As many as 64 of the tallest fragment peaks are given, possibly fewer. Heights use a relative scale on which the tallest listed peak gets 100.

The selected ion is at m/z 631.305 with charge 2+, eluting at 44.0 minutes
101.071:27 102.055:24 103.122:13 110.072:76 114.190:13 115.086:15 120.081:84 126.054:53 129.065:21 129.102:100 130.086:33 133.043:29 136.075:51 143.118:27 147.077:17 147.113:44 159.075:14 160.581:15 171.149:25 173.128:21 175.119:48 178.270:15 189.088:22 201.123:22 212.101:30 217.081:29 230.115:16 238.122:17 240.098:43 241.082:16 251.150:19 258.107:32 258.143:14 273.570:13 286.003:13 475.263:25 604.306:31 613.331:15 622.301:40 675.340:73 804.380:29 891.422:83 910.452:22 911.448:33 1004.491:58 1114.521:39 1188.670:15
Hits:
#1 QELSEAEQATR (prob. 99%)
Modifications: none | Molecular formula: C50H84N16O22 | Calculated monoisotopic mass: 1260.5946 Da | Explained intensity: 36% | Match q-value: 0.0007 | From protein: Complement C3 (C3, P01024) | Location: 429-439 | Protein's organism: Homo sapiens | Residues the ladder does not order: Q1-E2, Q8-T10
Peak labels:
* 101.071 = a1
* 102.055 = immonium E
* 175.119 = y1
* 230.115 = a2
* 240.098 = b2-H2O
* 241.082 = b2-NH3
* 258.107 = b2
* 475.263 = y4
* 604.306 = y5
* 622.301 = precursor-H2O(2+)
* 675.340 = y6
* 804.380 = y7
* 891.422 = y8
* 1004.491 = y9

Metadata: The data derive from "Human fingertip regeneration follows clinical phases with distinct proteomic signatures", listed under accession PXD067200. Taxonomy: Homo sapiens. Recorded for this sample: material: wound fluid; clinical group: fingertip amputation wound; treatment: silicone finger cap. Proteins were digested with trypsin. Data were collected on Q Exactive HF.